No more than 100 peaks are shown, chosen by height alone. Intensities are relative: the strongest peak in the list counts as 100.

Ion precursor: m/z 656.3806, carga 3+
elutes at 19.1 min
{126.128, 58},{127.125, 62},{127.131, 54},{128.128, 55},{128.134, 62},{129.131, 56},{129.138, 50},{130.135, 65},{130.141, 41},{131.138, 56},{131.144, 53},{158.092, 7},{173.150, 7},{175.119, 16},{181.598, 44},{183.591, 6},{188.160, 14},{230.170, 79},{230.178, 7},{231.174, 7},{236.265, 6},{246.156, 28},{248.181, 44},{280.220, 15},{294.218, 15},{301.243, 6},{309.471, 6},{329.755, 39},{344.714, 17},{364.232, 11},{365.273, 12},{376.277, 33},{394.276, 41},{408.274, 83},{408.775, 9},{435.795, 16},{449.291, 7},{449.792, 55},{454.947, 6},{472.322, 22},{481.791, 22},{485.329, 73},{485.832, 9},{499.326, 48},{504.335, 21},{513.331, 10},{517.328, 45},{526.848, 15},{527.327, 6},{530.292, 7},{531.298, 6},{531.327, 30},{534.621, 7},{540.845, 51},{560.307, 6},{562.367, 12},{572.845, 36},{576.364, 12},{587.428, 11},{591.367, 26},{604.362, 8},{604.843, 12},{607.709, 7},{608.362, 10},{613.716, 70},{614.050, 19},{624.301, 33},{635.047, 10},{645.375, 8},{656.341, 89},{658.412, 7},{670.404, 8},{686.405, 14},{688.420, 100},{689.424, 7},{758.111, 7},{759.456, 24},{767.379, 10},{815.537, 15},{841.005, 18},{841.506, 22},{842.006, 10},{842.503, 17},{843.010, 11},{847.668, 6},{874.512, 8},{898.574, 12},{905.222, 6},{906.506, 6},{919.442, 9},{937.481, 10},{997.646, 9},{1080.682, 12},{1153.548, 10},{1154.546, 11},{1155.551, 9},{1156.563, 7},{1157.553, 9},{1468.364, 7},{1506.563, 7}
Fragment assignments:
y1 +K[+229.1629]	376.277
y2 +Q	504.335
y3 +S	591.367
y4 +P	688.420
y4(2+)	344.714
y5 +A	759.456
b1 +[+229.1629]-K[+229.1629]	587.428
b1(2+)	294.218
b3 +VE	815.537
b3(2+)	408.274
b4(2+) +M[+15.9949]	481.791
b5(2+) +V	531.327
b6(2+) +M[+15.9949]	604.843
y4-H2O	670.404
b4-CH4SO	898.574
b5-CH4SO	997.646
precursor-CH4SO(3+)	635.047
intact tag	230.170
reporter ion	126.128
reporter ion	127.125
reporter ion	127.131
reporter ion	128.128
reporter ion	128.134
reporter ion	129.131
reporter ion	129.138
reporter ion	130.135
reporter ion	130.141
reporter ion	131.138
reporter ion	131.144
intact tag iso1	231.174
b3(2+) iso1	408.775
y4 iso1	689.424
Sequence: [+229.1629]-K[+229.1629]VEM[+15.9949]VM[+15.9949]APSQK[+229.1629], near certain, 99%
Molecular formula: C77[13C]12H154N17[15N]3O24S2
Monoisotopic mass: 1966.1200 Da
Precursor mass error: -0.0 ppm
Explained intensity: 48%
Backbone bonds with an ion: 9 of 10
Protein: Kinectin 1 (Ktn1, A0A8I6A4W2)
Protein positions: 180-190
Neutral mass: 1966.120 Da
Order not fixed by the main ion series: V2-E3

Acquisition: The sample is from Rattus norvegicus. The sample: material: whole brain. Digest: trypsin. Peptides were fragmented with HCD and the spectra were recorded on Orbitrap Fusion.